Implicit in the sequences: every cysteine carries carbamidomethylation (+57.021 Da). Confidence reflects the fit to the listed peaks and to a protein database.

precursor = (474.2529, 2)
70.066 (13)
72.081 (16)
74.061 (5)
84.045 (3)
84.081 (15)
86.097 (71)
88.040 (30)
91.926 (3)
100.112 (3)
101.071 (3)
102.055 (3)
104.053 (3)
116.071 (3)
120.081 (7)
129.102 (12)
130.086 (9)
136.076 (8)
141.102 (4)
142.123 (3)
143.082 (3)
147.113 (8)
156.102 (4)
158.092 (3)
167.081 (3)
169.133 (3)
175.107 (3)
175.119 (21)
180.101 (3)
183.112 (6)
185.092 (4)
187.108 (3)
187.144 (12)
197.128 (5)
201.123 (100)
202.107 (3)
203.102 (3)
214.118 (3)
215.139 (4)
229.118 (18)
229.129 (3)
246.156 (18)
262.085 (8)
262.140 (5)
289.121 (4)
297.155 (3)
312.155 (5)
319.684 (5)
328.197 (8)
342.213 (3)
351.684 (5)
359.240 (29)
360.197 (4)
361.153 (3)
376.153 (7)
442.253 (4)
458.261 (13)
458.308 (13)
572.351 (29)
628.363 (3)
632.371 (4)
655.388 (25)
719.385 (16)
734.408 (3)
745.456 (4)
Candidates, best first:
1) DIM[+15.9949]NVLAR	99%
Formula: C39H70N12O13S; Error: +0.7 ppm; Explained intensity: 68%; Backbone bonds with an ion: 6 of 7; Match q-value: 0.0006; Protein match: Citrate synthase (Cthe_3027, A3DJU4); Taxon: Acetivibrio thermocellus; Measured neutral mass: 946.491 Da
Interpreted peaks:
70.066 (13) (?)
72.081 (16) (imm V)
74.061 (5) (?)
84.045 (3) (?)
84.081 (15) (?)
86.097 (71) (imm L/I)
88.040 (30) (a1+)
91.926 (3) (?)
100.112 (3) (?)
101.071 (3) (?)
102.055 (3) (?)
104.053 (3) (imm M)
116.071 (3) (?)
120.081 (7) (?)
129.102 (12) (?)
130.086 (9) (?)
136.076 (8) (?)
141.102 (4) (?)
142.123 (3) (?)
143.082 (3) (?)
147.113 (8) (?)
156.102 (4) (?)
158.092 (3) (y1-NH3+)
167.081 (3) (?)
169.133 (3) (?)
175.107 (3) (?)
175.119 (21) (y1+)
180.101 (3) (?)
183.112 (6) (?)
185.092 (4) (?)
187.108 (3) (?)
187.144 (12) (?)
197.128 (5) (?)
201.123 (100) (a2+)
202.107 (3) (?)
203.102 (3) (?)
214.118 (3) (internal NV)
215.139 (4) (?)
229.118 (18) (b2+)
229.129 (3) (y2-NH3+)
246.156 (18) (y2+)
262.085 (8) (internal M[+15.9949]N)
262.140 (5) (?)
289.121 (4) (?)
297.155 (3) (?)
312.155 (5) (b3-CH4SO+)
319.684 (5) (?)
328.197 (8) (y6-CH4SO++)
342.213 (3) (y3-NH3+)
351.684 (5) (y6-NH3++)
359.240 (29) (y3+)
360.197 (4) (y6++)
361.153 (3) (internal M[+15.9949]NV)
376.153 (7) (b3+)
442.253 (4) (precursor-CH4SO++)
458.261 (13) (?)
458.308 (13) (y4+)
572.351 (29) (y5+)
628.363 (3) (?)
632.371 (4) (?)
655.388 (25) (y6-CH4SO+)
719.385 (16) (y6+)
734.408 (3) (?)
745.456 (4) (?)

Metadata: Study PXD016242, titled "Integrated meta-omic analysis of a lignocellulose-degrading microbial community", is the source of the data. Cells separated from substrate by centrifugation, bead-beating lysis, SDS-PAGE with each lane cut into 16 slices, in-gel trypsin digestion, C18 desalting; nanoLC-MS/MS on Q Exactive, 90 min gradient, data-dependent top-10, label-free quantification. Proteolytic enzyme: trypsin. The mass spectrometer used was Q Exactive, with HCD as the fragmentation method.